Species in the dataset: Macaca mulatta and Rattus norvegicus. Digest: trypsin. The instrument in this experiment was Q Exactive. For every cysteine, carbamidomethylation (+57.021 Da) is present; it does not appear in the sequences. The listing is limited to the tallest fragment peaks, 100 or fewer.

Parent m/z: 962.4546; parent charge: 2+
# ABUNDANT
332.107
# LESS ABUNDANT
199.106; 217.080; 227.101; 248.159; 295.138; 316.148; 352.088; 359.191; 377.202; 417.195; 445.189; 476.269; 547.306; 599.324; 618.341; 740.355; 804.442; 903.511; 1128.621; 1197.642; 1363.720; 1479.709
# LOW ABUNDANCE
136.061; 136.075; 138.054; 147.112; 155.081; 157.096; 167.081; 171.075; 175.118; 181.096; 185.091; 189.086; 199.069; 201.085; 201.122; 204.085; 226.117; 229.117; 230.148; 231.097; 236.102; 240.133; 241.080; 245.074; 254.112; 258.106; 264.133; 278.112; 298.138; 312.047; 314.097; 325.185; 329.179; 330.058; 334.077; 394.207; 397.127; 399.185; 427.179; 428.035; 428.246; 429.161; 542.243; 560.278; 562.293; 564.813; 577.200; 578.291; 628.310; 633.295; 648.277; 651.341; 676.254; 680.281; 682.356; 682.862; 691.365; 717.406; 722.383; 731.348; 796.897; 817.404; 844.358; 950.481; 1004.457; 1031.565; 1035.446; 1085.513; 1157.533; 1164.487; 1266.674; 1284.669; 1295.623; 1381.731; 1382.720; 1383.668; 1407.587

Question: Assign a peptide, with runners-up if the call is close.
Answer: SEDLPSS[Phospho]PQVSVAAVETK (confidence 0.99)

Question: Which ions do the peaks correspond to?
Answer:
mz,ion
147.112,y1
157.096,int PS-CO
167.081,int PS-H2O
185.091,int PS
189.086,a2
199.069,b2-H2O
201.122,int DL-CO
217.080,b2
226.117,int PQ
229.117,int DL
230.148,y2-H2O
231.097,int ET
245.074,int ED
248.159,y2
314.097,b3-H2O
325.185,int PQV
329.179,int SVAA
332.107,b3
334.077,int PSS[Phospho]-H2O
352.088,int PSS[Phospho]
359.191,y3-H2O
377.202,y3
417.195,a4
427.179,b4-H2O
445.189,b4
476.269,y4
542.243,b5
547.306,y5
564.813,y11++
577.200,int PSS[Phospho]PQ
599.324,y12-H3PO4++
618.341,y6
691.365,y14-H3PO4++
717.406,y7
731.348,y14-H2O++
740.355,y14++
796.897,y15++
804.442,y8
903.511,y9
1031.565,y10
1128.621,y11
1197.642,y12-H3PO4
1284.669,y13-H3PO4
1295.623,y12
1381.731,y14-H3PO4
1479.709,y14

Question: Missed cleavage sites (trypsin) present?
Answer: No.

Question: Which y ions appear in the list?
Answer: y1, y2, y3, y4, y5, y6, y7, y8, y9, y10, y11, y12, y14 and y15.

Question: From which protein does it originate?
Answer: TP53-binding protein 1 (Tp53bp1, F1M842, Rattus norvegicus), residues 264 to 281.